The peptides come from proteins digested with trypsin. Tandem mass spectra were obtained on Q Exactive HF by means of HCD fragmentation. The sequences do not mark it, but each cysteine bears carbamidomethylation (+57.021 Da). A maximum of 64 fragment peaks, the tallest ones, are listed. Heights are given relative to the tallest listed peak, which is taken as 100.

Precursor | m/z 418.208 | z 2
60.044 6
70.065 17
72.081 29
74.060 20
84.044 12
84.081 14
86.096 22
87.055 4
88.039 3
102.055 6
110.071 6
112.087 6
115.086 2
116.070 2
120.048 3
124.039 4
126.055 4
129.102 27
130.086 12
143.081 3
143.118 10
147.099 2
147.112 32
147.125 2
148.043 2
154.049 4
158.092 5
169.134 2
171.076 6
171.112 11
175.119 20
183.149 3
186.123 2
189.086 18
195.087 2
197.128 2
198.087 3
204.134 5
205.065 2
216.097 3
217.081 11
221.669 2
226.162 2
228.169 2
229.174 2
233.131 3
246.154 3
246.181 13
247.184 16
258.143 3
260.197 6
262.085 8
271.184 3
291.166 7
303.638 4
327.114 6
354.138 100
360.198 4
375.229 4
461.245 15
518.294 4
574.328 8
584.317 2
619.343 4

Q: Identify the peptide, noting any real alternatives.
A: GGM[Oxidation]LTNAR
Assignment confidence: secure, 99%

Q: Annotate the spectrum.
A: 86.096 L/I immonium; 175.119 y1; 74.060 T immonium; 461.245 y4; 574.328 y5; 262.085 b3; 112.087 R-NH3 immonium; 158.092 y1-NH3; 87.055 a2; 360.198 y3; 246.154 y2; 198.087 b3-CH4SO

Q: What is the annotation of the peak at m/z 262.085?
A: m/z 262.085 = b3; the first 3 residues (GGM), charge 1+.

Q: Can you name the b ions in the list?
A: b3.

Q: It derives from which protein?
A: Small ribosomal subunit protein uS2m (MRPS2, Q9Y399, Homo sapiens), residues 173 to 180.